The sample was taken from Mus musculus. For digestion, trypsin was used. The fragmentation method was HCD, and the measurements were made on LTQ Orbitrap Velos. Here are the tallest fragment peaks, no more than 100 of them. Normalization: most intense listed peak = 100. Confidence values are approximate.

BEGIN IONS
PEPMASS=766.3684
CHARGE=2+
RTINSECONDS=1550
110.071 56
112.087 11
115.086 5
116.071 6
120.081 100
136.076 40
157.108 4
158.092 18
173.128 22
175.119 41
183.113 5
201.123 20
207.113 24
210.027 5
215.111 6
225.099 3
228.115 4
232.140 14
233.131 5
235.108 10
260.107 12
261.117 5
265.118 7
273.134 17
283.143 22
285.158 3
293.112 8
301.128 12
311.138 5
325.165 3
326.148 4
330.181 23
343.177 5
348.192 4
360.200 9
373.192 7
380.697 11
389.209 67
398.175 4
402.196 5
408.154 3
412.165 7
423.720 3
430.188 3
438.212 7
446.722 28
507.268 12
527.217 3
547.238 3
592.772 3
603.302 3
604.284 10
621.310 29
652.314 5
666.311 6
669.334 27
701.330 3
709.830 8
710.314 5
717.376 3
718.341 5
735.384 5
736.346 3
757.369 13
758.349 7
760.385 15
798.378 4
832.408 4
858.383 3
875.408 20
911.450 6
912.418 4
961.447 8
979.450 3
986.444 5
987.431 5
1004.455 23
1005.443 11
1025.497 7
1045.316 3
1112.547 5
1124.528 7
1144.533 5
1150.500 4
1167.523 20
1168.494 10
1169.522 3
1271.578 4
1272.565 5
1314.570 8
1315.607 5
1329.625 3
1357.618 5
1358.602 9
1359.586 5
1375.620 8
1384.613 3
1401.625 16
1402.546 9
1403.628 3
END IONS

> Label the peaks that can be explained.
112.087 Imm-R-NH3
120.081 Imm-F
136.076 Imm-Y
157.108 y(1)-H2O
158.092 y(1)-NH3
173.128 a(2)
175.119 y(1)
183.113 b(2)-H2O
201.123 b(2)
207.113 int(SF-CO)
215.111 y(2)-NH3
232.140 y(2)
235.108 int(SF)
265.118 int(YE-CO)
283.143 int(FY-CO)
293.112 int(YE)
311.138 int(FY)
330.181 b(3)-H2O
343.177 y(3)-NH3
348.192 b(3)
360.200 y(3)
380.697 y(6)-NH3 2+
389.209 y(6) 2+
438.212 y(7)-NH3 2+
446.722 y(7) 2+
507.268 y(4)
527.217 int(SFYE)
592.772 y(9) 2+
604.284 y(5)-NH3
621.310 y(5)
666.311 y(10) 2+
709.830 y(11) 2+
757.369 p-H2O 2+
760.385 y(6)-NH3
875.408 y(7)-NH3
1004.455 y(8)-NH3
1167.523 y(9)-NH3
1329.625 a(11)
1357.618 b(11)
1401.625 y(11)-NH3

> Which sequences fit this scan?
ISFYEDRNFQGR (99%)

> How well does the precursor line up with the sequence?
Since the calculated m/z is 766.3680, the error works out to +0.5 ppm.

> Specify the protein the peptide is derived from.
Gamma-crystallin S (Crygs, O35486), residues 8 to 19.

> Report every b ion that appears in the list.
b2, b3 and b11.

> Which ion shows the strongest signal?
You are looking at Imm-F at m/z 120.081, which corresponds to the immonium ion of phenylalanine.